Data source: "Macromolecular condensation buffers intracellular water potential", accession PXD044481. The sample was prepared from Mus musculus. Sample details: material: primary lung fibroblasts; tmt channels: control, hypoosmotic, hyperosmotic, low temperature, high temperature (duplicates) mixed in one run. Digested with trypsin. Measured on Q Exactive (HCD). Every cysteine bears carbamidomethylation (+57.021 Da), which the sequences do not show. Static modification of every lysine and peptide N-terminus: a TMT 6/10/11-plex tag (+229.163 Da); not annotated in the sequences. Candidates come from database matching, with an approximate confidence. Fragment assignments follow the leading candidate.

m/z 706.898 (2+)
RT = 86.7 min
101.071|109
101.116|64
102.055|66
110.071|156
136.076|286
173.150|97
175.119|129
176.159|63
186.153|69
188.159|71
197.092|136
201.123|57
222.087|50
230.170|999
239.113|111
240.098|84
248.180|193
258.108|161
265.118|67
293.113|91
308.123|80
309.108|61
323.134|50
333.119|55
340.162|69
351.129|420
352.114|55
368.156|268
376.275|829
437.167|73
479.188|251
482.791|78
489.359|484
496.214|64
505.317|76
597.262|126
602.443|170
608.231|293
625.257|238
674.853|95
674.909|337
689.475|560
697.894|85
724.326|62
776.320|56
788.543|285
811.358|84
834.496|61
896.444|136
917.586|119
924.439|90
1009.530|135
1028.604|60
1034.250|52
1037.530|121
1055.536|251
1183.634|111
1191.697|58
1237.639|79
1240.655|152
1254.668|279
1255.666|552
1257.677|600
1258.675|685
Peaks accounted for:
cleaved tag: 230.170
y1: 376.275
y2: 489.359
y3: 602.443
y4: 689.475
precursor-H2O++: 697.894
b4: 724.326
b5: 811.358
a6: 896.444
b6: 924.439
a7: 1009.530
b7: 1037.530
Call: DTM[Oxidation]MSLLK 0.50; or DTMM[Oxidation]SLLK 0.45
Organism: Mus musculus | Observed mass: 1411.781 Da